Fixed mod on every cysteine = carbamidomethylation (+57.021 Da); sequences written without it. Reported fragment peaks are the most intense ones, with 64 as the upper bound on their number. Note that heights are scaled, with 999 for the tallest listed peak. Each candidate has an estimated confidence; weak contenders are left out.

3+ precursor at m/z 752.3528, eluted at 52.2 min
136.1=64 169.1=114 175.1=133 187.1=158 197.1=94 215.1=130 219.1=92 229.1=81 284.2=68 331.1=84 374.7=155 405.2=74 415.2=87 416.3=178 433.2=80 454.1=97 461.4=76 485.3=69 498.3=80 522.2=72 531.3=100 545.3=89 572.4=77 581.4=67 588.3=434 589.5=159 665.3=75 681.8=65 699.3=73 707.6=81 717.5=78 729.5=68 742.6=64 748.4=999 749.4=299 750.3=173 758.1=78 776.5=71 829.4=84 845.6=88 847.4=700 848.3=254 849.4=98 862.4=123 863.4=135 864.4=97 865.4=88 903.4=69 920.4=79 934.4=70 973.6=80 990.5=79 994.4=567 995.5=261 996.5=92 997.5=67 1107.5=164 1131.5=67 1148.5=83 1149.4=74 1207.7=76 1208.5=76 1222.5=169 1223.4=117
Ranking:
  DVSQDGNFGLDIFVCGDQIR: 0.99
Modifications: only the fixed ones | Elemental formula: C96H147N27O34S | Precursor error: +1.8 ppm | Share of listed intensity explained: 64% | Backbone bonds with an ion: 12 of 19 | Precursor neutral mass: 2254.037 Da | Order not shown by the fragments: D1-V2, S3-D5, G6-F8, G9-L10, Q18-I19
Peak identities: y6 at 748.4 | y7 at 847.4 | y8 at 994.4 | y5 at 588.3 | y6 isotope at 749.4 | y8 isotope at 995.5 | y7 isotope at 848.3 | y3 at 416.3 | y10 at 1222.5 | y9 at 1107.5 | a2 at 187.1 | y6^2 at 374.7 | b8 at 863.4 | y1 at 175.1 | b2 at 215.1 | y10 isotope at 1223.4 | y4 at 531.3 | b2-H2O at 197.1 | b5 at 545.3 | y7-H2O at 829.4 | b11 at 1148.5 | b11 isotope at 1149.4 | b7-NH3 at 699.3 | b9-NH3 at 903.4 | b3-H2O at 284.2 | b11-NH3 at 1131.5

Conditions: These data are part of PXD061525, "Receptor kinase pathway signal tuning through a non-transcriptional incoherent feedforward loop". Sample source (organism): Arabidopsis thaliana. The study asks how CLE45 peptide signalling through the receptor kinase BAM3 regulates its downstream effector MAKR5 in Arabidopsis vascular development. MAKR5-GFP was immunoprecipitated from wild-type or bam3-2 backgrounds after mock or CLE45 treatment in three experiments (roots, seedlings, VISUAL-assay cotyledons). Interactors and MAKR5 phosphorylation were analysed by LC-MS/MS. Sample details: treatment: CLE45 peptide; material: roots; dose: 20 nM; time: 3 h treatment; extract: anti-GFP immunoprecipitate, gel lane 15-250 kDa. Digest: trypsin. Instrument: Orbitrap Fusion. Fragment masses are of low resolution, good to about 0.5 m/z.